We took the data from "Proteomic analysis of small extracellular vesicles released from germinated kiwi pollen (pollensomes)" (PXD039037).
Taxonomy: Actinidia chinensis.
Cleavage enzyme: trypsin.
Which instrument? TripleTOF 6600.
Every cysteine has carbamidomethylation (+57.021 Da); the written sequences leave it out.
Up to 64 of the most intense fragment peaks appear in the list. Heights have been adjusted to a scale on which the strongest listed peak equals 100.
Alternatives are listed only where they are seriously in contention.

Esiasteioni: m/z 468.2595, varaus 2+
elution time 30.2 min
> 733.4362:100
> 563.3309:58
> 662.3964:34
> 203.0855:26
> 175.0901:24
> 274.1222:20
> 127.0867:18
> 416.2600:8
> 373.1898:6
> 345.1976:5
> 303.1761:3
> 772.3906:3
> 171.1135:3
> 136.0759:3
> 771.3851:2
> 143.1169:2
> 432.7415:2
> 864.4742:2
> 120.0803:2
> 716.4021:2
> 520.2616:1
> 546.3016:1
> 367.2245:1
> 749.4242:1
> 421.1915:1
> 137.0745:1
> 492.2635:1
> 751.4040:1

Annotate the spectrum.
733.4362 is y6; 563.3309 is y4; 662.3964 is y5; 203.0855 is b2; 175.0901 is a2; 274.1222 is b3; 416.2600 is y3; 373.1898 is b4; 345.1976 is a4; 303.1761 is y2; 171.1135 is int AV; 143.1169 is int AV-CO; 432.7415 is y7++; 864.4742 is y7; 120.0803 is Imm-F; 716.4021 is y6-NH3; 520.2616 is b5; 546.3016 is y4-NH3; 367.2245 is y6++; 492.2635 is a5

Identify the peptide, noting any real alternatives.
AMAVFLQR
How sure: firm

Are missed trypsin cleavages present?
No.

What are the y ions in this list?
y2, y3, y4, y5, y6 and y7.

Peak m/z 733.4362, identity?
The peak at m/z 733.4362 is assigned to y6, which represents the last 6 residues (AVFLQR), charge 1+.

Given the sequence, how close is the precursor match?
Expected m/z 468.2602; deviation -1.5 ppm.